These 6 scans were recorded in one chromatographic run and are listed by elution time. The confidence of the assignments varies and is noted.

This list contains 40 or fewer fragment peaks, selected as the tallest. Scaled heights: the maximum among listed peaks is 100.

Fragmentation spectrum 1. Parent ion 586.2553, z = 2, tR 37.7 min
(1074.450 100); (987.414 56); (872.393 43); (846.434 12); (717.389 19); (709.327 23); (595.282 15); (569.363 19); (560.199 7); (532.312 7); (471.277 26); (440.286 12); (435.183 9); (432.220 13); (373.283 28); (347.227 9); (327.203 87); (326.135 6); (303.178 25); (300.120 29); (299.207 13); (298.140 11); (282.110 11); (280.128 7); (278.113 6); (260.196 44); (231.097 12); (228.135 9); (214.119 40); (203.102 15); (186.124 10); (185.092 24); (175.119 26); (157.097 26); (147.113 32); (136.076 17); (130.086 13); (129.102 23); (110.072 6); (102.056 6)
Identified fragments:
102.056,imm. E
136.076,imm. Y
157.097,a(2)
175.119,y(1)
185.092,b(2)
278.113,int YN
282.110,b(3)-H2O
298.140,y(4)++
300.120,b(3)
303.178,y(2)
432.220,y(3)
560.199,b(5)-NH3
595.282,y(4)
709.327,y(5)
872.393,y(6)
987.414,y(7)
1074.450,y(8)
ID: PSDYNYEQR (secure, 99%)

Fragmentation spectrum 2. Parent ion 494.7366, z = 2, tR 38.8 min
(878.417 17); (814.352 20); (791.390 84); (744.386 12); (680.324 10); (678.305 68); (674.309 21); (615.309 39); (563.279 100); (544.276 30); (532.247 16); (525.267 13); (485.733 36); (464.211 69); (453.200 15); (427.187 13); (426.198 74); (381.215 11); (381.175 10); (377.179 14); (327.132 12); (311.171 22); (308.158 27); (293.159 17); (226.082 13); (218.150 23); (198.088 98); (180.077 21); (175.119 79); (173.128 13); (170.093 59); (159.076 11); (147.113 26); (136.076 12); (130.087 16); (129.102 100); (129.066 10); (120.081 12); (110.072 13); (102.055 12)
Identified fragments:
170.093,a(2)
175.119,y(1)
180.077,b(2)-H2O
198.088,b(2)
293.159,b(3)-H2O
311.171,b(3)
377.179,y(3)
426.198,b(4)
464.211,y(4)
485.733,p-H2O++
525.267,b(5)
563.279,y(5)
678.305,y(6)
791.390,y(7)
814.352,b(8)
ID: QS(-18.01)LDVSSDR (probable, 85%)

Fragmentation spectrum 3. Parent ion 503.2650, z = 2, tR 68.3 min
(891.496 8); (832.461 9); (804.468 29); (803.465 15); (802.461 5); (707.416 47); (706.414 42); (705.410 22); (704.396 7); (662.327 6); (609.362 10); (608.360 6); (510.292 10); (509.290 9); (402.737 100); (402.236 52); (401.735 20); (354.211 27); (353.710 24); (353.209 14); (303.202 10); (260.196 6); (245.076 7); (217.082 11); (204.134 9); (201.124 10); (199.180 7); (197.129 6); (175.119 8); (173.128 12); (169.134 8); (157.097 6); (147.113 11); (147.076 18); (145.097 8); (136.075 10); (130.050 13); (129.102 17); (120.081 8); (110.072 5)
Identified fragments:
130.050,y(1)-NH3
136.075,imm. Y
147.076,y(1)
217.082,a(2)
245.076,b(2)
ID: DEYKPILQ (outside chance, 25%)

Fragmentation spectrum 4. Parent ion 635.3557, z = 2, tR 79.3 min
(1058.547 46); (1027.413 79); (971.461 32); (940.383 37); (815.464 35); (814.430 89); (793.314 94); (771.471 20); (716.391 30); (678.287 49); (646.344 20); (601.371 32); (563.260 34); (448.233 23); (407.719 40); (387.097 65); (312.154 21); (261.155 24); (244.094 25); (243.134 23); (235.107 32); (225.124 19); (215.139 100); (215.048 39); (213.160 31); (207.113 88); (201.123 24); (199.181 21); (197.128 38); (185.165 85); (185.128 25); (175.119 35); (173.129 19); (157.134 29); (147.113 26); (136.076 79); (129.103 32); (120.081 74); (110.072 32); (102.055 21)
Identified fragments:
102.055,imm. E
129.103,y(1)-H2O
147.113,y(1)
157.134,a(2)
185.128,b(2)
261.155,y(3)
601.371,y(7)
771.471,y(9)
ID: ALENAAVGLVAGGK (uncertain, 60%)

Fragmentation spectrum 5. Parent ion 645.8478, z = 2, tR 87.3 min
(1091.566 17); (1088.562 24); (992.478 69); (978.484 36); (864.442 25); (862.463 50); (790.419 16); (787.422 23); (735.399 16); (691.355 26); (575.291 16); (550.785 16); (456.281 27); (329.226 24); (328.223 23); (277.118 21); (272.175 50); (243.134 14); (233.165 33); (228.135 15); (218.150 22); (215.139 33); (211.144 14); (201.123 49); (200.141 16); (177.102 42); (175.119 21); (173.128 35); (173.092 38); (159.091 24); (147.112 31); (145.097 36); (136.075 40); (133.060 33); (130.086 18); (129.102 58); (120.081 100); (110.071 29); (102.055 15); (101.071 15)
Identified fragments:
102.055,imm. E
133.060,y(1)
136.075,imm. Y
145.097,a(2)
173.092,b(2)
228.135,y(2)-H2O
456.281,y(4)
ID: TAEEYLKPIIN (uncertain, 40%)

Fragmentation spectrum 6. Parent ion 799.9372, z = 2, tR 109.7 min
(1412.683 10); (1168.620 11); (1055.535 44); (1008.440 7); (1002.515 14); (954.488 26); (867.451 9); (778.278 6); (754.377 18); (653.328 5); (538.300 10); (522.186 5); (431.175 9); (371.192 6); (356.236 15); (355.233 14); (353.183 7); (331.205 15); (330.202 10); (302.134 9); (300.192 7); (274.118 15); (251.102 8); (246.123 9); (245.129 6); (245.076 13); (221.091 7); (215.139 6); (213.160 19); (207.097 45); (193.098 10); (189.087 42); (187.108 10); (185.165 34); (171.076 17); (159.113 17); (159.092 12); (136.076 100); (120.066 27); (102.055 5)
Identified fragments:
102.055,a(1)
215.139,a(2)
353.183,b(3)-H2O
371.192,b(3)
1002.515,y(10)
ID: EIQLLGAEDAAEVLK (uncertain, 50%)

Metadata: Digestion of the proteins employed trypsin. Ion dissociation was performed by HCD.